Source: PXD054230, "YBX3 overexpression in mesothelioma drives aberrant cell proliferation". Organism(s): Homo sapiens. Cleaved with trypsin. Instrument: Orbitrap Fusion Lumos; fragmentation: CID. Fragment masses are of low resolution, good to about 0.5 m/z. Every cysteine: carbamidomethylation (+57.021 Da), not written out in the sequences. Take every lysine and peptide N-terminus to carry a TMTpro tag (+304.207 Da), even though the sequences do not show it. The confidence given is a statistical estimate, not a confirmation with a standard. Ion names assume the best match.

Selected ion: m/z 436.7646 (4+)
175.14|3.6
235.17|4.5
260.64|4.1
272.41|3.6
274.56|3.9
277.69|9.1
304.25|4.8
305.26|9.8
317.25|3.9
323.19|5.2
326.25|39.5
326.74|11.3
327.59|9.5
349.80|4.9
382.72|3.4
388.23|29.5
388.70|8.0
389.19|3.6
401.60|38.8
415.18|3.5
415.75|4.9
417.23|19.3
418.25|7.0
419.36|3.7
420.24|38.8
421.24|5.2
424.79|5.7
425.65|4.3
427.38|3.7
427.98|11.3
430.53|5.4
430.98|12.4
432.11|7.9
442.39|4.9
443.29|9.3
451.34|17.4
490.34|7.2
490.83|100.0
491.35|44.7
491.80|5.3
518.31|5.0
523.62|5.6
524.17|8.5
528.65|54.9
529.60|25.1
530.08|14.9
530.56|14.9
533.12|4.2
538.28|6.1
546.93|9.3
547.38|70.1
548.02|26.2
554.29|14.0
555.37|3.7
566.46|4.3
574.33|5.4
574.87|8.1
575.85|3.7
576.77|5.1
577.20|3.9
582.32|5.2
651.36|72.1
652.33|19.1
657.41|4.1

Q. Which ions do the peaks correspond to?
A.
* 175.14 = y1
* 277.69 = y4^2
* 326.25 = y5^2
* 382.72 = y6^2
* 417.23 = y3
* 418.25 = y3 iso1
* 420.24 = b1
* 421.24 = b1 iso1
* 443.29 = b6^3
* 490.83 = b3^2
* 524.17 = b8^3
* 547.38 = b4^2
* 554.29 = y4
* 555.37 = y4 iso1
* 651.36 = y5
* 652.33 = y5 iso1

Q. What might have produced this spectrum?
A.
#1 DQKLPHLER, very strong, 99%

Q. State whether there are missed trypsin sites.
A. Number missed: 1, directly after K3.

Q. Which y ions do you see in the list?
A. y1, y3, y4, y5 and y6.